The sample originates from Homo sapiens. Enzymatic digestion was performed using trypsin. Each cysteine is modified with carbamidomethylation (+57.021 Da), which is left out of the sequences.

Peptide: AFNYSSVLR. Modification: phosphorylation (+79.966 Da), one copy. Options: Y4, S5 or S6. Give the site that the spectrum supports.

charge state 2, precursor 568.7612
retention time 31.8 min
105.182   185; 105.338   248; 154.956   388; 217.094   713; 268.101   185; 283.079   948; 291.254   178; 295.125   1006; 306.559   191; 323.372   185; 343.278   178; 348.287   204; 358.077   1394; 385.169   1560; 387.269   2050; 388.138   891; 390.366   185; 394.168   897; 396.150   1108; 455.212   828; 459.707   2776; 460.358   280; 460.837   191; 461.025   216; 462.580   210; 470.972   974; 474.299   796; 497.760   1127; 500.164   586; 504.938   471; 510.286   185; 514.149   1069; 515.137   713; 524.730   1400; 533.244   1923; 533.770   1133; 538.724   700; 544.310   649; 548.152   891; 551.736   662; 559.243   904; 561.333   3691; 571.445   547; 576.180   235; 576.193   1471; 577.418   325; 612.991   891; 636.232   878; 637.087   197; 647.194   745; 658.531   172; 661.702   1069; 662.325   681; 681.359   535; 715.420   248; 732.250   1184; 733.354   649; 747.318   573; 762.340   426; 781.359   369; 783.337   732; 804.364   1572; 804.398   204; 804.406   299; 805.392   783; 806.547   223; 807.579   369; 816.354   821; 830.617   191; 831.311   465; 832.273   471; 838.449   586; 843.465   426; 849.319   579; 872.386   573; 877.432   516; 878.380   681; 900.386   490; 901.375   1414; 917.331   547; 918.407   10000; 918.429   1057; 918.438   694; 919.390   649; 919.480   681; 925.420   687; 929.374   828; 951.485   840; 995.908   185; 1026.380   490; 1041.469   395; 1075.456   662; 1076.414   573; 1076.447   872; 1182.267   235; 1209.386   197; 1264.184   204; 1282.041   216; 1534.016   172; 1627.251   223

The modification is assigned to Y4: AFNY[+79.9663]SSVLR. y5 at 561.333 and b4 at 576.180: consistent with Y4, not with S5. Modification at Y4 explains y4 at 474.299, y5 at 561.333 and b4 at 576.180; modification at S6 does not.

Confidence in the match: 99%
Identified fragments: y3 387.269; y6-NH3 2+ 394.168; y7 2+ 459.707; y4 474.299; y8-NH3 2+ 524.730; y8 2+ 533.244; y5-NH3 544.310; y5 561.333; b4 576.180; b6-H2O 732.250; y6 804.364; b7-H2O 831.311; b7 849.319; y7-H2O 900.386; y7-NH3 901.375; y7 918.407